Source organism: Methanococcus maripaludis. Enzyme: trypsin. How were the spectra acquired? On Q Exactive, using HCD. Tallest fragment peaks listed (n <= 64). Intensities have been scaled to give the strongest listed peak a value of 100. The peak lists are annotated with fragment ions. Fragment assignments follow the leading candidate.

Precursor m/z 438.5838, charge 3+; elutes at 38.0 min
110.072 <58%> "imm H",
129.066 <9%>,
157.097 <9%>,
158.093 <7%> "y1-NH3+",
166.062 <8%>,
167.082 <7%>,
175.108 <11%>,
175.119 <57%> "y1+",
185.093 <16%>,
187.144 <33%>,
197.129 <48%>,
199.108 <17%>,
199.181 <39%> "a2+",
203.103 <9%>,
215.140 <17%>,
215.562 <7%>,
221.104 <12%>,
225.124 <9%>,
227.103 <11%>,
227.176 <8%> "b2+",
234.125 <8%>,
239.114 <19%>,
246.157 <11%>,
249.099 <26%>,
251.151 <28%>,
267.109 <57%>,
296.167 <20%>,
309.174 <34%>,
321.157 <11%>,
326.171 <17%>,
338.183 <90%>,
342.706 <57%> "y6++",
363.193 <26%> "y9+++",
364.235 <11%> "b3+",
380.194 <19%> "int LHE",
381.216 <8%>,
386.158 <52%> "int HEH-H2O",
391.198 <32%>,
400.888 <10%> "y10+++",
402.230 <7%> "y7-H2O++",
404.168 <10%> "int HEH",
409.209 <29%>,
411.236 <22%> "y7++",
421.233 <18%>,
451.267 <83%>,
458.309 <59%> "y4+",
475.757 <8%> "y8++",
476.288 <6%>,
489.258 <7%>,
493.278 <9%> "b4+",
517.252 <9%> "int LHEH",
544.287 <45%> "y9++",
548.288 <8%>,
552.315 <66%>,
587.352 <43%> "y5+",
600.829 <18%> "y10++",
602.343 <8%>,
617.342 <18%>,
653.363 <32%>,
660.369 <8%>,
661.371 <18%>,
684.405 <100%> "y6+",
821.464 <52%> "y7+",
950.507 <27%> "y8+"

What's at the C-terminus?
R = arginine.

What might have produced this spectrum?
ILHEHPEGLIR, 99%